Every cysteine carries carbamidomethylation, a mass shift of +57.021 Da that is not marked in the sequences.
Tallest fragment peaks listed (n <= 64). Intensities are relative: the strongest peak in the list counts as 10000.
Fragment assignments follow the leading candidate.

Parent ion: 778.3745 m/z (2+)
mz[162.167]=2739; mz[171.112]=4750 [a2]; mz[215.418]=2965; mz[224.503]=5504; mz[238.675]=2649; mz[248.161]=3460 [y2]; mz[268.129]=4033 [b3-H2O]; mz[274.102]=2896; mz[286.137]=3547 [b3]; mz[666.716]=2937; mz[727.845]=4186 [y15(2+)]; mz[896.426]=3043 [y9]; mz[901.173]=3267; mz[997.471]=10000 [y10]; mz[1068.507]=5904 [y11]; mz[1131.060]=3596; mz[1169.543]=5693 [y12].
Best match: TPSTTATNSTTSSATK (probable)
PTMs: none; Formula: C61H106N18O29; Calculated monoisotopic mass: 1554.7373 Da; Intensity explained: 63%; Bond coverage: 7 of 15; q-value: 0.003; Source protein: Uncharacterized protein DDB_G0280205 (DDB_G0280205, Q54VQ0); Protein positions: 612-627; Taxon: Dictyostelium discoideum; Precursor neutral mass: 1554.734 Da; Order taken from the database: P2-S3, N8-A14, T15-K16

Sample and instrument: The study covers Dictyostelium discoideum and Salmonella enterica subsp. enterica serovar Typhimurium str. 14028S. The sample: fraction: gel slice 4. Enzyme: trypsin. Fragmentation: HCD; instrument: Q Exactive.